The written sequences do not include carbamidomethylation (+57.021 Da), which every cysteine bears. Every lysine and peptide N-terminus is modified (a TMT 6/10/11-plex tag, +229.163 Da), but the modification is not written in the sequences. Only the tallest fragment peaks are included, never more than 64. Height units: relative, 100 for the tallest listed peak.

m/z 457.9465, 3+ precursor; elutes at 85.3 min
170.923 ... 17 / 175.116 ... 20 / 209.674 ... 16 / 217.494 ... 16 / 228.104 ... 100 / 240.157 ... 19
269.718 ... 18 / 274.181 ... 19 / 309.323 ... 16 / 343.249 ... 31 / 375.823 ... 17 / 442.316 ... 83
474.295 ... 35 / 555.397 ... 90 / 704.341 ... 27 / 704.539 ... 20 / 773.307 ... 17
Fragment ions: y1 at 175.12 | y2 at 274.18 | y4 at 474.30 | y6 at 704.34 | b1 at 343.25 | b2 at 442.32 | b3 at 555.40
Putative peptide: IVLIDDSIVR
How sure: 99%
Chemical formula: C59[13C]4H111N14[15N]O18; Monoisotopic mass: 1370.8336 Da; Precursor mass error: -11.6 ppm; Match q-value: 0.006; Species: Mus musculus; Measured neutral mass: 1370.818 Da; Residues the ladder does not order: S7-I8

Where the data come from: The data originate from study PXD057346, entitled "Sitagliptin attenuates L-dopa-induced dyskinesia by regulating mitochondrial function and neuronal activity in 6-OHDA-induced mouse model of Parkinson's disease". Species: Mus musculus. Recorded for this sample: run type: fraction series; material: striatum; mixed conditions: vehicle + L-dopa and sitagliptin + L-dopa; fraction: fraction 05. The protein sample was treated with trypsin for digestion. The measurements used Orbitrap Exploris 240 as the mass spectrometer and HCD for fragmentation.